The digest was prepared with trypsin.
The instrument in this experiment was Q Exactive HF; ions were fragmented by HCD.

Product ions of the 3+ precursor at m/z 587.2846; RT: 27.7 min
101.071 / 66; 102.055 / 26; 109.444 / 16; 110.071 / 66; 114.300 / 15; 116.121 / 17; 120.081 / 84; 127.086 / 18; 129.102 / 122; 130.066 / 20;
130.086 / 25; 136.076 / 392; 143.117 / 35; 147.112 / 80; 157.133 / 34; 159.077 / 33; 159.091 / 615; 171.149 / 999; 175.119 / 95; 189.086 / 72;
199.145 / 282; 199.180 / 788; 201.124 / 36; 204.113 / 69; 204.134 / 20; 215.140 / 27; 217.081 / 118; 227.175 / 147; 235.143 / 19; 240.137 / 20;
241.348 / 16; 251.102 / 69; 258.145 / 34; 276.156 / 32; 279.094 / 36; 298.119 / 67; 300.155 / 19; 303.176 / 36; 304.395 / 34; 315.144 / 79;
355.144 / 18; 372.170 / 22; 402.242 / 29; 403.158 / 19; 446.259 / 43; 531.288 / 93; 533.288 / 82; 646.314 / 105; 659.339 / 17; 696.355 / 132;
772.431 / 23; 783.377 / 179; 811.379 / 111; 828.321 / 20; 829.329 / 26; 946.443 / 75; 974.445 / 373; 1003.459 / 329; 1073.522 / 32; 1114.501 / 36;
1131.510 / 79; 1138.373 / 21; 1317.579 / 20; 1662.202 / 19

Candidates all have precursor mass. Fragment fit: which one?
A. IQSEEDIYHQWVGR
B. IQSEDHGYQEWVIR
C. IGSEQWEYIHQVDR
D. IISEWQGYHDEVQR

D - IISEWQGYHDEVQR. Matched b and y fragment ions: 1 for A, 1 for B, 2 for C and 11 for D.

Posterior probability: 99%
Peak assignments:
175.119  y1
303.176  y2
402.242  y3
531.288  y4
646.314  y5
783.377  y6
946.443  y7
1003.459  y8
1131.510  y9
1317.579  y10
227.175  b2
315.144  y5-NH3^2
1114.501  y9-NH3
199.180  a2
189.086  internal-SE-CO
201.124  internal-IS
217.081  internal-SE
403.158  internal-SEW
101.071  imm(Q)
102.055  imm(E)
110.071  imm(H)
136.076  imm(Y)
159.091  imm(W)